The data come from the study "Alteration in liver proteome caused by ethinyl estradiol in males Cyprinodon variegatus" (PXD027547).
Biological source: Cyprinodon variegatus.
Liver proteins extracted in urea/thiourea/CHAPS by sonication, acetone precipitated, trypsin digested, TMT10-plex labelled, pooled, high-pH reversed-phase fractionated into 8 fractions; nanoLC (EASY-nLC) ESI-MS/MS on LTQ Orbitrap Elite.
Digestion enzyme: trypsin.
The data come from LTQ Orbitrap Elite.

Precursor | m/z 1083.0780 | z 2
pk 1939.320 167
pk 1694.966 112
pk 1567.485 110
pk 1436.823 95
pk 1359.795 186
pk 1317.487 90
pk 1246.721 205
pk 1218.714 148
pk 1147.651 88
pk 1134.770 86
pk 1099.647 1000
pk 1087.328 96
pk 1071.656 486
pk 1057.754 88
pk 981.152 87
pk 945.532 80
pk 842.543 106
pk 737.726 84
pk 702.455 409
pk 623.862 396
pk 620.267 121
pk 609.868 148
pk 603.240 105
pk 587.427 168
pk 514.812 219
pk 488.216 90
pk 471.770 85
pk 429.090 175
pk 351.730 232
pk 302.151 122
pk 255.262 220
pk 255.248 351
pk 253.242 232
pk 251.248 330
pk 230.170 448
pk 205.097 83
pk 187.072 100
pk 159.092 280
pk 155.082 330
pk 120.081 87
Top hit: (+229.16)-K(+229.16)DPATGAFLWPGFGEN
Match confidence: fairly high
Also possible: -
Chemical formula: C96[13C]8H151N21[15N]2O27
Calculated mass: 2164.1359 Da
Bonds covered: 6 of 15
Organism: Cyprinodon variegatus
Peptide ends: one end was not made by the enzyme
Order not fixed by the main ion series: P3-A7, P11-N16
Peak identities: 120.08 = immonium F, 159.09 = immonium W, 230.17 = whole tag, 302.15 = internal PGF, 488.22 = internal PGFGE, 587.43 = b1, 603.24 = y6-NH3, 620.27 = y6, 623.86 = b8 2+, 702.46 = b2, 1071.66 = a7, 1099.65 = b7, 1246.72 = b8, 1359.80 = b9